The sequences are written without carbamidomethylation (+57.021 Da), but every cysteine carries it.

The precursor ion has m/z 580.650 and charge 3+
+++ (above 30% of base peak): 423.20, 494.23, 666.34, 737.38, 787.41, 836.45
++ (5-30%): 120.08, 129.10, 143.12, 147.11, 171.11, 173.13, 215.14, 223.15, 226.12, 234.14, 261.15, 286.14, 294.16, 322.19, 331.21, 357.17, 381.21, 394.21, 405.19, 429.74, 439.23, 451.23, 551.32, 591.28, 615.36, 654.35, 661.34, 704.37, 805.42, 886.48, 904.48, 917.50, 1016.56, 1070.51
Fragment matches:
ion	m/z
y1 +K	147.11
y2 +S	234.14
y3 +F	381.21
y5 +GL	551.32
y6 +D	666.34
y7 +A	737.38
y8 +V	836.45
b2 +(carb)-EL	286.14
b3 +H	423.20
b4 +A	494.23
b5 +P	591.28
b6 +L	704.37
b7 +T	805.42
b8 +V	904.48
y1-H2O	129.10
y9-H2O	917.50
b3-H2O	405.19
b7-H2O	787.41
b7-H2O++	394.21
b8-H2O	886.48
VA-CO internal	143.12
VA internal	171.11
LT internal	215.14
LHA internal	322.19
ADGL internal	357.17
F immonium	120.08
Leading candidate: (carb)-ELHAPLTVVADGLFSK [0.99]
Modified residues: carbamylation on the N-terminus
Elemental formula: C79H126N20O24
Monoisotopic mass: 1738.9254 Da
Intensity explained: 85%
From protein: Squalene monooxygenase (SQLE, Q14534)
Protein's organism: Homo sapiens

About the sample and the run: The sample was taken from Homo sapiens. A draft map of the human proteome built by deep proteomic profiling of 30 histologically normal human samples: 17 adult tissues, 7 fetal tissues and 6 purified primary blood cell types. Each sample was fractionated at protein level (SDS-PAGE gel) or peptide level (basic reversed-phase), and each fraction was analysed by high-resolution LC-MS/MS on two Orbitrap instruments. Sample conditions: clinical group: histologically normal; time: fetal; material: testis; extract: basic reversed-phase peptide fractionation; method: basic reversed-phase fractionation, LTQ Orbitrap Elite; fraction: 14. Proteins were digested with trypsin. These are HCD spectra.